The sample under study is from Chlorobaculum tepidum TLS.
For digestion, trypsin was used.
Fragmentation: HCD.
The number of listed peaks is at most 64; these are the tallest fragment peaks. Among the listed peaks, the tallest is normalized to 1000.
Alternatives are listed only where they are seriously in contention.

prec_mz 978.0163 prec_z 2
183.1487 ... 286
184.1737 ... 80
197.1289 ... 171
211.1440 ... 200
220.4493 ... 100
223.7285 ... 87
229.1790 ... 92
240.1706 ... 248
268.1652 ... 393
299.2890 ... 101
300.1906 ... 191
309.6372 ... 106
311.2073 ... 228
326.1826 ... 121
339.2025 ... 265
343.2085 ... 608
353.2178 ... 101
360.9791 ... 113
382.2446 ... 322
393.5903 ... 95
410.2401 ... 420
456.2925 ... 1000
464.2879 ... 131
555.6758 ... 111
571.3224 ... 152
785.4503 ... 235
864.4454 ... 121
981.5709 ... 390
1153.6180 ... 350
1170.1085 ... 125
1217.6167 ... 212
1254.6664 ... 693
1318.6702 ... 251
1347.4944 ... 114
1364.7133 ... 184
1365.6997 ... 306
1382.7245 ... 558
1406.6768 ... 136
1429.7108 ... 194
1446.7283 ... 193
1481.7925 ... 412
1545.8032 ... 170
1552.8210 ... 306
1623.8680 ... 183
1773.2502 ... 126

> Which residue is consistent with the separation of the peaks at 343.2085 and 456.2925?
The separation is 113.0840, consistent with leucine or isoleucine (L/I) at residue mass 113.0841.

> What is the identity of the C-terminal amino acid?
Arginine, i.e. R.

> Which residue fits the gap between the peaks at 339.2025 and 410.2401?
Delta = 71.0376; match: alanine (A) (residue mass 71.0371).

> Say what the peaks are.
y3+ +PAR: 343.2085
y4+ +I: 456.2925
y5+ +D: 571.3224
y7+ +TI: 785.4503
y11+: 1217.6167
y12+ +T: 1318.6702
y13+ +Q: 1446.7283
y14+ +V: 1545.8032
b3+ +GPI: 268.1652
b4+ +A: 339.2025
b5+ +A: 410.2401
y3-NH3+: 326.1826
y9-CH4SO+: 981.5709
y11-CH4SO+: 1153.6180
y12-CH4SO+: 1254.6664
y13-CH4SO+: 1382.7245
y13-NH3+: 1429.7108
y14-CH4SO+: 1481.7925
y16-CH4SO+: 1623.8680
a3+: 240.1706
a4+: 311.2073
a5+: 382.2446
int PI-CO: 183.1487
int PI: 211.1440
int PIAA: 353.2178

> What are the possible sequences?
GPIAAVQTGDM[Oxidation]ITIDIPAR
Certainty: firm
Other candidates: nothing close

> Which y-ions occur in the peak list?
y3, y4, y5, y7, y11, y12, y13 and y14.